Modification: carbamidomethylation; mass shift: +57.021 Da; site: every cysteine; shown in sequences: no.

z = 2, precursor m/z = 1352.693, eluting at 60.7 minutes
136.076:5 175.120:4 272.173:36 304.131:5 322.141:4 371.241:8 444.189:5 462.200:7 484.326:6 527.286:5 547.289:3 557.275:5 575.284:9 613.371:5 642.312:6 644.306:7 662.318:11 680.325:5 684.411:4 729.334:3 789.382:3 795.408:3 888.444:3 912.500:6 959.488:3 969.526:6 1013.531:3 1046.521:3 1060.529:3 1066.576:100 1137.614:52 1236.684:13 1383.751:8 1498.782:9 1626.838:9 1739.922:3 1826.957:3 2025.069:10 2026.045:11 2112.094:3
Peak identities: y1 +R (175.120), y2 +P (272.173), y3 +V (371.241), y4 +L (484.326), y5 +E (613.371), y6 +A (684.411), y8 +PM (912.500), y9 +G (969.526), y10 +P (1066.576), y11 +A (1137.614), y12 +V (1236.684), y13 +F (1383.751), y14 +D (1498.782), y15 +Q (1626.838), y16 +L (1739.922), y17 +S (1826.957), y19 +PT (2025.069), y20 +S (2112.094), b3 +SAY (322.141), b7 (680.325), b3-18 (304.131), b5-18 (462.200), b6-18 (575.284), b7-18 (662.318), b11-18 (1060.529), int. PTSLQ (527.286), int. PTSLQD (642.312), Y immonium (136.076)
Best match: SAYGTLSPTSLQDFVAPGPMAELVPR 99%
Bond coverage: 19 of 25
Protein's organism: Homo sapiens
Neutral mass: 2703.371 Da
Residues whose order the peaks leave open: S1-Y3, G4-L6, P8-T9, P19-M20

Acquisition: In terms of species, the sample is from Homo sapiens. The spectra were recorded with HCD fragmentation.